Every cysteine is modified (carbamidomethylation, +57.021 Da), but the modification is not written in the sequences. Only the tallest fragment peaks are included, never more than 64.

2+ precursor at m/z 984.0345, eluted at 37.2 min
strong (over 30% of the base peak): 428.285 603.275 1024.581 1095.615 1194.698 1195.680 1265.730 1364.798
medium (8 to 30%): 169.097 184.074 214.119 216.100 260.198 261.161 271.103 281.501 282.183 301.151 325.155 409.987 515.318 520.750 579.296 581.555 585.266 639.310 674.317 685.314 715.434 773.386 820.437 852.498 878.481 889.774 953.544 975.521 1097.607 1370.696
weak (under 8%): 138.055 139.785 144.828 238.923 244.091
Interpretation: VNSSSQVAVAATHSLSPALK
Estimated confidence: 0.99
Not ruled out: none
Mods: none
Elemental formula: C84H143N25O29
Precursor mass error: +3.1 ppm
Cleavages seen: 13 of 19
Neutral mass: 1966.054 Da
Order not fixed by the main ion series: V1-N2, S4-Q6, S14-L15, P17-A18, L19-K20
Interpreted peaks: int(PA) = 169.097 | b2 = 214.119 | int(SQ) = 216.100 | y2 = 260.198 | int(PAL) = 282.183 | b3 = 301.151 | y4 = 428.285 | y5 = 515.318 | b6-H2O = 585.266 | b6 = 603.275 | b7-NH3 = 685.314 | y7 = 715.434 | b8 = 773.386 | y8 = 852.498 | y9 = 953.544 | p-NH3²⁺ = 975.521 | y10 = 1024.581 | y11 = 1095.615 | y12 = 1194.698 | y13 = 1265.730 | y14 = 1364.798

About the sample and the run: enzyme=trypsin. The method of fragmentation was HCD.